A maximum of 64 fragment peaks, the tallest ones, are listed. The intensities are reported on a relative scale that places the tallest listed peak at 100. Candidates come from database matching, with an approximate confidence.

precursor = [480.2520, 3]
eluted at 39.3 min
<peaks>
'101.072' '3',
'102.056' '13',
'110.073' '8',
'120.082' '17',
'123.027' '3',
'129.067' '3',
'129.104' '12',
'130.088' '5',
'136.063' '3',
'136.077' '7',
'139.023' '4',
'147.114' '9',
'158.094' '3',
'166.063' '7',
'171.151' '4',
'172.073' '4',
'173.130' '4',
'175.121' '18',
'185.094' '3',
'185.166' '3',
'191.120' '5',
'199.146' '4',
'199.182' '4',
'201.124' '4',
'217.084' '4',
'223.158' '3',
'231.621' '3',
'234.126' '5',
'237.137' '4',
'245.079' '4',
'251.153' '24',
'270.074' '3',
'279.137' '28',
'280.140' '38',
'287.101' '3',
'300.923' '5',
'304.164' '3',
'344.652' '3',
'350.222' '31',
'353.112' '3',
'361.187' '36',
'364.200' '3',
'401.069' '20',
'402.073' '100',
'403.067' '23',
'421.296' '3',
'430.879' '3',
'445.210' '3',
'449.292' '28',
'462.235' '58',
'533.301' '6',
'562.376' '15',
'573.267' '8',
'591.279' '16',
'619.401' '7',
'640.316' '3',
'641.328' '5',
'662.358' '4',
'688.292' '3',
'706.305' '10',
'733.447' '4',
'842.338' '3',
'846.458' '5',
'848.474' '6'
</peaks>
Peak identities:
y1+ +R: 175.121
y2+ +E: 304.164
y3+ +G: 361.187
y4+ +T: 462.235
y4++: 231.621
y5+ +E: 591.279
y6+ +D: 706.305
b2+ +IH: 251.153
b3+ +V: 350.222
b4+ +V: 449.292
b5+ +L: 562.376
b6+ +G: 619.401
b7+ +N: 733.447
b8+ +D: 848.474
y1-NH3+: 158.094
y4-NH3+: 445.210
y5-H2O+: 573.267
y6-H2O+: 688.292
y6-H2O++: 344.652
a2+: 223.158
a4+: 421.296
int VV-CO: 171.151
int GN: 172.073
int VV: 199.146
int DE-CO: 217.084
int HV: 237.137
int DE: 245.079
int GND: 287.101
Imm-E: 102.056
Imm-H: 110.073
Hits:
1. IHVVLGNDETGER - very strong, 99%
PTMs: none | Precursor error: +9.0 ppm | Cleavages seen: 11 of 12 | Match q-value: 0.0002 | Organism: Leuconostoc gelidum | Order not fixed by the main ion series: I1-H2

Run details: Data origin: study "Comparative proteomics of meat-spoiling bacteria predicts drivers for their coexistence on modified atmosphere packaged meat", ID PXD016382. Conditions of this sample: material: bacterial cells; medium: meat simulation medium; time: exponential growth phase. Proteins were proteolysed with trypsin. Acquired on Q Exactive HF-X with HCD.